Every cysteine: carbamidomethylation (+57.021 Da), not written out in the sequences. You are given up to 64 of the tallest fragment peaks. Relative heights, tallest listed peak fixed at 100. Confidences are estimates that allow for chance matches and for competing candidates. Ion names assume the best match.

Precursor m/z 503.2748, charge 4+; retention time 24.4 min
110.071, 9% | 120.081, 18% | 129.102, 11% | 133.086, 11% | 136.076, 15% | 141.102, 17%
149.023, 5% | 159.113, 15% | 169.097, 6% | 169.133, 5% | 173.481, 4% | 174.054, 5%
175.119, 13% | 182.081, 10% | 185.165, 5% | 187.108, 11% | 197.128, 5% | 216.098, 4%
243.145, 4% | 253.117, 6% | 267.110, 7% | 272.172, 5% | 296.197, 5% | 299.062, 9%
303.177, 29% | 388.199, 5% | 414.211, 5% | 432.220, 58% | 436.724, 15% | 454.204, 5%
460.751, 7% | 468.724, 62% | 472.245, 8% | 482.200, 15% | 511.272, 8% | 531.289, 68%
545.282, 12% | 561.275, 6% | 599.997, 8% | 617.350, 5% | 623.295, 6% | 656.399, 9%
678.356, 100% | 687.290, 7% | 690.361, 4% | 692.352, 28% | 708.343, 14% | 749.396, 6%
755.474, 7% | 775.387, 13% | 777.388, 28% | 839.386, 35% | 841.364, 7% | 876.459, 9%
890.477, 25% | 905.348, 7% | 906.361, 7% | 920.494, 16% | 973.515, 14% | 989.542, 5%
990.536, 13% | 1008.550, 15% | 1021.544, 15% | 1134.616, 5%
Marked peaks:
mz,ion
175.119,y1
303.177,y3
432.220,y4
531.289,y5
678.356,y6
920.494,y7
460.751,y7(2+)
1021.544,y8
511.272,y8(2+)
1134.616,y9
617.350,y10(2+)
187.108,b2
777.388,b7
876.459,b8
989.542,b9
414.211,y4-H2O
169.097,b2-H2O
159.113,a2
749.396,a7
169.133,int PV-CO
197.128,int PV
216.098,int SQ
267.110,int EH
296.197,int PVV
482.200,int SQEH
110.071,H immonium
120.081,F immonium
Likeliest peptide: VSQEHPVVLTK[GG]FVEGAR, 99%
Modified residues: a diglycine remnant of ubiquitin on K11; Molecular formula: C89H144N26O27; Matched intensity: 52%; Bonds covered: 10 of 16; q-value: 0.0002; Order not shown by the fragments: V1-S2, Q3-V7, G15-A16

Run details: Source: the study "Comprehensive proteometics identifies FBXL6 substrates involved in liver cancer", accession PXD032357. Sampled organism(s): Mus musculus. Conditions of this sample: material: liver tissue; health: tumour-adjacent tissue. The sample was digested using trypsin. Instrument and fragmentation method: Orbitrap Fusion, HCD.